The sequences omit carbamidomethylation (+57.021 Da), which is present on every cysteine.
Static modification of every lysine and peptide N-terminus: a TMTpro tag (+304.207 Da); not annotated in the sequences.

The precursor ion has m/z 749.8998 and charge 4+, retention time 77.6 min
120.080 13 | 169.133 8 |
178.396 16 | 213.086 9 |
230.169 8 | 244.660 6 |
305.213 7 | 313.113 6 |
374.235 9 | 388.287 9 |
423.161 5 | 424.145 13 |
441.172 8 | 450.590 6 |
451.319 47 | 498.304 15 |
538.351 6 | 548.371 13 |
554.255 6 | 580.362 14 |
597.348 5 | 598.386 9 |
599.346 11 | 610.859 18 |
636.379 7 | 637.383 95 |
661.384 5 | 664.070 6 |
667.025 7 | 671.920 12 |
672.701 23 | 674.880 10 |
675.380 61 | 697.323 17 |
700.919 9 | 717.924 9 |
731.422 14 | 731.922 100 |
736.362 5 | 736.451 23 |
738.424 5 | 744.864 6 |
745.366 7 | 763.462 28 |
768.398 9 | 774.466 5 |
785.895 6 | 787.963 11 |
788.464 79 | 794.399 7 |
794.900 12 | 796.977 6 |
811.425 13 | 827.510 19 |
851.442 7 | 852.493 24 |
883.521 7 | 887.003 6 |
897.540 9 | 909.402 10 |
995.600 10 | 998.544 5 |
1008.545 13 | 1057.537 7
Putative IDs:
1. KEEPQELLQS[Phospho]QDFVGEK: secure
Elemental formula: C111[13C]21H214N25[15N]6O44P
Mass error: -0.8 ppm
Share of listed intensity explained: 55%
Backbone bonds with an ion: 12 of 16
Fragment matches:
| m/z | ion |
|---|---|
| 451.319 | y1 +K |
| 580.362 | y2 +E |
| 637.383 | y3 +G |
| 736.451 | y4 +V |
| 883.521 | y5 +F |
| 998.544 | y6 +D |
| 995.600 | b3 +KEE |
| 498.304 | b3++ |
| 610.859 | b5++ +PQ |
| 675.380 | b6++ +E |
| 731.922 | b7++ +L |
| 788.464 | b8++ +L |
| 852.493 | b9++ +Q |
| 1057.537 | b12++ +S[Phospho]QD |
| 887.003 | b10-H3PO4++ |
| 1008.545 | b12-H3PO4++ |
| 120.080 | Imm-F |
| 305.213 | tag ion |

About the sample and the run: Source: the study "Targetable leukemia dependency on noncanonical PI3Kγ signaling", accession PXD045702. Biological source: Homo sapiens. The study examines the dependency of acute leukemia cells on noncanonical PI3Kγ signaling, including PAK1 as a substrate, and the effects of the PI3Kγ inhibitor eganelisib. These runs are two injections of one TMTpro-18plex multiplexed phosphopeptide-enriched sample, so the conditions are mixed within each run. Urea lysis, reduction/alkylation, LysC/trypsin digestion, TMTpro-18plex labelling, Fe-NTA phosphopeptide enrichment (mini-phos), StageTip desalting; nanoLC on Accucore C18 column, Orbitrap Fusion Lumos with FAIMSpro, high-resolution MS2. The sample: extract: phosphopeptide enrichment (Fe-NTA). Cleavage enzyme: trypsin. The mass spectrometer used was Orbitrap Fusion Lumos, with HCD as the fragmentation method.